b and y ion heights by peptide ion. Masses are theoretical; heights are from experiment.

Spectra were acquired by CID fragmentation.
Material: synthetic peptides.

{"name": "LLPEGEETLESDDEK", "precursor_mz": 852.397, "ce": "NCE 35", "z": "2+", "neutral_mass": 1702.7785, "data": {"276.155": [1, "y2"],"324.228": [1, "b3"],"391.182": [1, "y3"],"453.271": [1, "b4"],"506.209": [1, "y4"],"510.292": [1, "b5"],"593.241": [3, "y5"],"639.335": [1, "b6"],"722.284": [3, "y6"],"739.312": [100, "y13²⁺"],"768.377": [1, "b7"],"795.854": [1, "y14²⁺"],"835.368": [1, "y7"],"869.425": [1, "b8"],"936.416": [1, "y8"],"982.509": [1, "b9"],"1065.458": [1, "y9"],"1111.552": [2, "b10"],"1194.501": [1, "y10"],"1198.584": [1, "b11"],"1251.522": [3, "y11"],"1313.611": [1, "b12"],"1380.565": [1, "y12"],"1428.638": [1, "b13"],"1477.618": [4, "y13"],"1557.680": [1, "b14"]}}

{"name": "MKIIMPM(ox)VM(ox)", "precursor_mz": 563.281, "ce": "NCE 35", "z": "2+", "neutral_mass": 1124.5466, "data": {"166.053": [2, "y1"],"260.143": [2, "b2"],"265.122": [2, "y2"],"373.227": [4, "b3"],"412.157": [1, "y3"],"431.223": [1, "b7²⁺"],"480.758": [2, "b8²⁺"],"486.311": [30, "b4"],"497.760": [1, "y8²⁺"],"509.210": [100, "y4"],"617.351": [84, "b5"],"640.250": [30, "y5"],"714.404": [1, "b6"],"753.334": [3, "y6"],"861.440": [3, "b7"],"866.418": [4, "y7"],"960.508": [7, "b8"],"994.513": [1, "y8"]}}

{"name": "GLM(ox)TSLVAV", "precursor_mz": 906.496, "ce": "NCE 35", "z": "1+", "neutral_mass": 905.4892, "data": {"288.192": [1, "y3"],"318.148": [1, "b3"],"401.276": [1, "y4"],"419.196": [3, "b4"],"488.308": [3, "y5"],"506.228": [2, "b5"],"589.356": [1, "y6"],"619.312": [15, "b6"],"718.380": [90, "b7"],"736.391": [1, "y7"],"789.417": [100, "b8"],"849.475": [1, "y8"]}}

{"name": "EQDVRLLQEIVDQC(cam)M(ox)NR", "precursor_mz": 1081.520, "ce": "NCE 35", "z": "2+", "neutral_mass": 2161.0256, "data": {"436.197": [1, "y3"],"472.204": [1, "b4"],"526.237": [1, "y8²⁺"],"556.291": [1, "b9²⁺"],"596.228": [1, "y4"],"628.305": [2, "b5"],"662.367": [4, "b11²⁺"],"711.329": [1, "y11²⁺"],"724.286": [42, "y5"],"741.389": [2, "b6"],"839.313": [4, "y6"],"845.922": [5, "y13²⁺"],"854.473": [3, "b7"],"863.925": [59, "b14²⁺"],"895.456": [100, "y14²⁺"],"937.443": [1, "b15²⁺"],"938.382": [3, "y7"],"952.969": [7, "y15²⁺"],"982.532": [4, "b8"],"994.464": [1, "b16²⁺"],"1016.999": [6, "y16²⁺"],"1051.466": [11, "y8"],"1111.574": [5, "b9"],"1180.509": [2, "y9"],"1224.658": [2, "b10"],"1308.567": [1, "y10"],"1323.727": [3, "b11"],"1421.651": [9, "y11"],"1438.754": [64, "b12"],"1534.735": [2, "y12"],"1566.812": [1, "b13"],"1987.921": [1, "b16"]}}